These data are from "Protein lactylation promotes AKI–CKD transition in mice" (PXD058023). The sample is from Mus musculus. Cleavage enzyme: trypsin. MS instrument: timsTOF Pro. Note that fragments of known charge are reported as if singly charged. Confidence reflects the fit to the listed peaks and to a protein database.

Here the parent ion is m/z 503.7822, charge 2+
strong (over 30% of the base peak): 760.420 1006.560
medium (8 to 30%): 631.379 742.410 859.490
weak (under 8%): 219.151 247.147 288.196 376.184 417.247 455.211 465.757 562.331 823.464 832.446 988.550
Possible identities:
- FVEK(hib)EIR (confidence 90%)
Modifications: hydroxyisobutyrylation on K4 | Molecular formula: C46H75N11O14 | Theoretical neutral mass: 1005.5495 Da | Precursor error: +0.3 ppm | Explained intensity: 95% | Backbone bonds with an ion: 5 of 6 | Neutral mass: 1005.550 Da | Order taken from the database: E5-I6
Assigned peaks:
- y5, 760.420
- parent, 1006.560
- y4, 631.379
- y6, 859.490
- y5-H2O, 742.410
- y3, 417.247
- b2, 247.147
- a2, 219.151
- b3, 376.184
- b6, 832.446